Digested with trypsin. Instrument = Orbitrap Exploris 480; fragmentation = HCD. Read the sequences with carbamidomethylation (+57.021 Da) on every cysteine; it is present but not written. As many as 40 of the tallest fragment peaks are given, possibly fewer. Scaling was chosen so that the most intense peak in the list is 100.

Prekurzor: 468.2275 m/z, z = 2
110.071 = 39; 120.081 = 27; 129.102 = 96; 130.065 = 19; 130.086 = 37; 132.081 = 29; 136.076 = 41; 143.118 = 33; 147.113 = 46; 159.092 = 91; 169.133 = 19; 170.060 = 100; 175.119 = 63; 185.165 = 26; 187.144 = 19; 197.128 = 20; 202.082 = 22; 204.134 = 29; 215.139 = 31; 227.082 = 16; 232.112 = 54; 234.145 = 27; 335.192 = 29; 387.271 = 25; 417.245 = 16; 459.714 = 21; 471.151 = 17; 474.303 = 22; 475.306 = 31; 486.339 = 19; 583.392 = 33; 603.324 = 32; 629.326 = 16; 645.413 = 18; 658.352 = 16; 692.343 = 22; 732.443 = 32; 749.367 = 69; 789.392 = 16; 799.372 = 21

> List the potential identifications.
WGDELTSK
Certainty: 99%

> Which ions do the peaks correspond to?
y1-H2O = 129.102, imm. W = 159.092, y7 = 749.367, y1 = 147.113, y1-NH3 = 130.086, y3 = 335.192, y2 = 234.145, y6 = 692.343, prec-NH3^2 = 459.714

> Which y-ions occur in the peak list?
y1, y2, y3, y6 and y7.

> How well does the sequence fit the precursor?
With a calculated m/z of 468.2271, the error comes to +0.9 ppm.

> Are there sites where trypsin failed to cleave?
No, none.